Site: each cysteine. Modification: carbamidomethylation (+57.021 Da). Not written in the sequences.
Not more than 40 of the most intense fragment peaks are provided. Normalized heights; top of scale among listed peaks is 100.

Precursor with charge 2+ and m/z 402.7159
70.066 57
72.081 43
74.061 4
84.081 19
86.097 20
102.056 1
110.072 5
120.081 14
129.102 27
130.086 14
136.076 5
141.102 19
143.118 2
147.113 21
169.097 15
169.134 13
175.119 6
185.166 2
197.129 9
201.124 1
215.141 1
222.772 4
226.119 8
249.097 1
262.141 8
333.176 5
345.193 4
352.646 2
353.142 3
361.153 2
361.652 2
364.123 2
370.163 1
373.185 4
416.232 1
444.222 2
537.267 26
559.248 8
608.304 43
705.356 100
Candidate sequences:
1) VPAGFADK 99%
Modifications: none | Molecular formula: C37H57N9O11 | Monoisotopic mass: 803.4178 Da | Mass error: -0.6 ppm | From protein: NmrA-like domain-containing protein (BJF96_g5668, A0AA45ALQ7) | Location: 41-48 | Organism: Verticillium dahliae | Observed mass: 803.417 Da | Order not shown by the fragments: G4-F5
Assignments:
y1	147.113
y2	262.141
y3	333.176
y5	537.267
y6	608.304
y7	705.356
b2	197.129
y1-H2O	129.102
y1-NH3	130.086
a2	169.134
PA-CO internal	141.102
PA internal	169.097
PAG internal	226.119
PAGF internal	373.185
PAGFA internal	444.222
PAGFAD internal	559.248
Imm-P	70.066
Imm-V	72.081
Imm-K-NH3	84.081
Imm-F	120.081

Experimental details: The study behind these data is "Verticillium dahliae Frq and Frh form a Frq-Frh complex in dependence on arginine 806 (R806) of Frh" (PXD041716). Origin (species): Verticillium dahliae JR2. Conditions of this sample: strain: JR2; material: mycelium; medium: simulated xylem medium; time: 2 days; extract: GFP pull-down eluate. For digestion, trypsin was used. These spectra were measured on Q Exactive HF. Multiply charged fragments may be listed at their singly charged m/z, since the data were charge-deconvoluted.